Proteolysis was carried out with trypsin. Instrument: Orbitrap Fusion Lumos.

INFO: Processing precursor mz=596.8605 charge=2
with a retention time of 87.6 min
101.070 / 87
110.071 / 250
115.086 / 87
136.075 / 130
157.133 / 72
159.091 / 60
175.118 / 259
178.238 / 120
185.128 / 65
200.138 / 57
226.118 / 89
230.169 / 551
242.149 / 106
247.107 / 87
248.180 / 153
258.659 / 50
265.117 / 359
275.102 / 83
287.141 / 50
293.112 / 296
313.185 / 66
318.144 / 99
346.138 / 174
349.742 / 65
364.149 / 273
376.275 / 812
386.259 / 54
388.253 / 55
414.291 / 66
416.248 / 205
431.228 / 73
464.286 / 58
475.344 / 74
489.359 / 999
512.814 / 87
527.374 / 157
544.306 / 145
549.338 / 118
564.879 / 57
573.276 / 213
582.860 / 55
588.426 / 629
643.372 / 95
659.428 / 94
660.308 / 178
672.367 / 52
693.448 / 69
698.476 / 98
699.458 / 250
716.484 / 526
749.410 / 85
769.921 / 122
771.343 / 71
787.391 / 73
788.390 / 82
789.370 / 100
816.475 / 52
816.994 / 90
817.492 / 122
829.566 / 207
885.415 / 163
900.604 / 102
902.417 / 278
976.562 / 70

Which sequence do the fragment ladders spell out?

Neutral precursor mass: 1191.706 Da, from m/z 596.8605 at charge 2+.

Beginning at water plus a proton (19.018), read the y ions from the C-terminus:
y1 376.275: +357.257 = K(+229.16)
y2 489.359: +113.084 = L/I
y3 588.426: +99.067 = V
y4 716.484: +128.058 = Q
y5 829.566: +113.082 = L/I
y6 900.604: +71.038 = A
Interval from the last y ion to the full peptide (MH+): 292.11 = a gap consistent with E + Y

The b series goes from the N-terminus, and its starting value is a proton (1.007):
b2 293.112: +292.105 = a gap consistent with E + Y
b3 364.149: +71.037 = A

Result: [gap 292.105]ALQVLK[+229.1629], incomplete where a mass is shown. L is written for L/I.

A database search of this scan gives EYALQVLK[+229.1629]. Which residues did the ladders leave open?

EY weighs 292.106, for the gap of 292.105.
Calculated mass 1191.707 Da; observed 1191.706 Da.

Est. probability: 0.99
Marked peaks: immonium Q = 101.070 | immonium Y = 136.075 | int. AL-CO = 157.133 | int. AL = 185.128 | cleaved tag = 230.169 | int. LQ = 242.149 | a2 = 265.117 | b2-H2O = 275.102 | b2 = 293.112 | int. ALQ = 313.185 | b3-H2O = 346.138 | b3 = 364.149 | y1 = 376.275 | y2 = 489.359 | y3 = 588.426 | y4-H2O = 698.476 | y4-NH3 = 699.458 | y4 = 716.484 | y5 = 829.566 | y6 = 900.604